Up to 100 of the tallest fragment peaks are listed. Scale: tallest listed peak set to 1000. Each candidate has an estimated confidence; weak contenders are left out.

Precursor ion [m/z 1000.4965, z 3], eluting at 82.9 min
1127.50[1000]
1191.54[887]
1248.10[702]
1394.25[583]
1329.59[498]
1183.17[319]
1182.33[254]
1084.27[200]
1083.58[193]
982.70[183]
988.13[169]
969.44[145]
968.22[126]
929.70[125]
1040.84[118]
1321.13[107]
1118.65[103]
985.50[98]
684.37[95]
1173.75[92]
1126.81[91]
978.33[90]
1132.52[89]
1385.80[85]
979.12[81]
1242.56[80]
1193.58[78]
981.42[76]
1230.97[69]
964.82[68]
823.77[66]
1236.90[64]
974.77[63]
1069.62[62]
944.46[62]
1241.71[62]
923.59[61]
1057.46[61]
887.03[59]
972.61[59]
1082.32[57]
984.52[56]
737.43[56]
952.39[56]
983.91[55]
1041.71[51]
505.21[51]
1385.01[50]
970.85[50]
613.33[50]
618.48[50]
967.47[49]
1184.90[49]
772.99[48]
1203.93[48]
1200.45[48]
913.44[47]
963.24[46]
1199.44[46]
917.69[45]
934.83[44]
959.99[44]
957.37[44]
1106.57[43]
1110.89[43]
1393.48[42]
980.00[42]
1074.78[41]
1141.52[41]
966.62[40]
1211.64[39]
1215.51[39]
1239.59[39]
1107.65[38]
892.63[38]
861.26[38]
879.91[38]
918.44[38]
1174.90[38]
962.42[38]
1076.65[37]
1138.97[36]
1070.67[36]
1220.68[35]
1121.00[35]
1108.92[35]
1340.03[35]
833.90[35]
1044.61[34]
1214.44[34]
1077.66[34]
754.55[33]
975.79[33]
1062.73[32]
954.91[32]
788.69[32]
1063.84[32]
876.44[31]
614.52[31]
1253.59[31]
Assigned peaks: 1084.27: y20^2 | 1127.50: y21^2 +S | 1191.54: y22^2 +Q | 1248.10: y23^2 +L | 1329.59: y24^2 +Y | 1394.25: y25^2 +E | 505.21: b4 | 618.48: b5 +L | 1118.65: y21-H2O^2 | 1083.58: a9
First choice: IVEYLQSYDEITAMTGDGVNDAPALK[Carboxymethyl]K (35%)

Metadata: The origin of the sample is Mus musculus. Protease for the digest: trypsin. The spectra come from LTQ Orbitrap Elite, and fragmentation was by CID. Fragment tolerance: 0.5 m/z.